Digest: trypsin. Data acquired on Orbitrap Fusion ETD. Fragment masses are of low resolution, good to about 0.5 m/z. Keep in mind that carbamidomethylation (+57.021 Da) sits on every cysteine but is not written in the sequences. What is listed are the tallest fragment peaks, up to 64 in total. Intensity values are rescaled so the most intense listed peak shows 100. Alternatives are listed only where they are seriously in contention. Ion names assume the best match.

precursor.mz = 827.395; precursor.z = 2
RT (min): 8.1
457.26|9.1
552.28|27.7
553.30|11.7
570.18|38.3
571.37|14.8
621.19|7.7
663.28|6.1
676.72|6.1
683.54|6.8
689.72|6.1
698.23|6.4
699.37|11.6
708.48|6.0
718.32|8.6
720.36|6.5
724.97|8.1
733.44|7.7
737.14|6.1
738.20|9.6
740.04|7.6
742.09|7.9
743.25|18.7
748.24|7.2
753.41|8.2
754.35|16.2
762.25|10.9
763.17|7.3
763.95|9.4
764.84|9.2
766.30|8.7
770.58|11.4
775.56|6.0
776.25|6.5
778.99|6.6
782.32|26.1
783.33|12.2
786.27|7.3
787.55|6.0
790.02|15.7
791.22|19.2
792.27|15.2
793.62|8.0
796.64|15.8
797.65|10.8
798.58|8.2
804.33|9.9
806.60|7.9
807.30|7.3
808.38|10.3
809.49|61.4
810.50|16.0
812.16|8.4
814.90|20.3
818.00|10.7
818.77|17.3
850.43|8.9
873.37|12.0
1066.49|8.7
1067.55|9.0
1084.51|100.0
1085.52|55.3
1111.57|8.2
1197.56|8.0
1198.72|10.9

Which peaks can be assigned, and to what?
457.26 is b4, 552.28 is b5-H2O, 570.18 is b5, 571.37 is b5 M+1, 621.19 is y5, 663.28 is y11 2+, 786.27 is b7-H2O, 787.55 is b7-NH3, 804.33 is b7, 850.43 is y7, 1066.49 is y9-H2O, 1067.55 is y9-NH3, 1084.51 is y9, 1085.52 is y9 M+1, 1197.56 is y10

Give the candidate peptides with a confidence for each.
1) APCKIPHTQGQCEK (99%)

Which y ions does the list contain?
y5, y7, y9, y10 and y11.

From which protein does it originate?
Tumor necrosis factor receptor superfamily member 23 (Tnfrsf23, Q9ER63), residues 61 to 74.

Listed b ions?
b4, b5 and b7.

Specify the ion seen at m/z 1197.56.
The ion y10 accounts for m/z 1197.56: the last 10 residues (IPHTQGQCEK), charge 1+.